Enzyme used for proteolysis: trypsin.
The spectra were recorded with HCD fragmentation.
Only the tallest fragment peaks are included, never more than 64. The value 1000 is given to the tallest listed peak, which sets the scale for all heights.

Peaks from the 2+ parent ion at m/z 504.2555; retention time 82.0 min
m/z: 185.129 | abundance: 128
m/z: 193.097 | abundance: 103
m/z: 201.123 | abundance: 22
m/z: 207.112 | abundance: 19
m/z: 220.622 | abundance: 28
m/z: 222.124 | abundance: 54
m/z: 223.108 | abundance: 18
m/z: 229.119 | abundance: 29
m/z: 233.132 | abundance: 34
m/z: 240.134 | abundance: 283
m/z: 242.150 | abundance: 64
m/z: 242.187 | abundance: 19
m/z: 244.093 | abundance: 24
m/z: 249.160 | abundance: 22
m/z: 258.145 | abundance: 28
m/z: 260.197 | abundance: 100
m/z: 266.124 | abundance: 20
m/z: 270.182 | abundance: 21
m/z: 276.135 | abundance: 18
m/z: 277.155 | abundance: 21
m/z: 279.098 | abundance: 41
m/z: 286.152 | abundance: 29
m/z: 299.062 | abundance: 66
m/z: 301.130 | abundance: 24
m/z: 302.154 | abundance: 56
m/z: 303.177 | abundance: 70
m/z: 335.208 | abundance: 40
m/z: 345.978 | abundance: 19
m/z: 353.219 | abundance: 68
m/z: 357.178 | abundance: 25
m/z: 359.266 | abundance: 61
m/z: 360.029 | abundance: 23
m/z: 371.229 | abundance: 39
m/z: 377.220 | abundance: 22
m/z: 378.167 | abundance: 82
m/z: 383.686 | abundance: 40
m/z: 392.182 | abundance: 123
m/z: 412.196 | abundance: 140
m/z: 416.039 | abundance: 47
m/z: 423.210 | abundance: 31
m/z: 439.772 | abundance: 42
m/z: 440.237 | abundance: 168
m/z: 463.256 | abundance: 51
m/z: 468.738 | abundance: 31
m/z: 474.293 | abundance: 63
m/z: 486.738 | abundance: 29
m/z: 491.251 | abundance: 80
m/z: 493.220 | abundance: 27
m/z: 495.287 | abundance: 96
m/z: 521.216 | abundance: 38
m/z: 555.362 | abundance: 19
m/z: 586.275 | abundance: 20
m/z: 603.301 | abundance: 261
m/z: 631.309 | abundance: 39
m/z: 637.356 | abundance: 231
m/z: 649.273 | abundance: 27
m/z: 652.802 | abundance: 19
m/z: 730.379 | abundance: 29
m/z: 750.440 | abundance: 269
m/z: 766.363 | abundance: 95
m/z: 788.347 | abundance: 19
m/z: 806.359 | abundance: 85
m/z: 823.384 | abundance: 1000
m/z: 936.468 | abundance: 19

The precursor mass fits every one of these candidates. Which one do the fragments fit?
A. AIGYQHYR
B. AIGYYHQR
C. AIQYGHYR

Result: B, AIGYYHQR. b and y ions with a match: 10 for A, 12 for B and 5 for C.

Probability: 99%
Peak assignments: {"185.129": "b2", "242.150": "b3", "266.124": "int HQ", "286.152": "y2-NH3", "301.130": "int YH", "302.154": "y4 2+", "303.177": "y2", "383.686": "y5 2+", "412.196": "y6 2+", "423.210": "y3-NH3", "440.237": "y3", "468.738": "y7 2+", "521.216": "int GYYH", "586.275": "y4-NH3", "603.301": "y4", "766.363": "y5", "806.359": "y6-NH3", "823.384": "y6", "936.468": "y7"}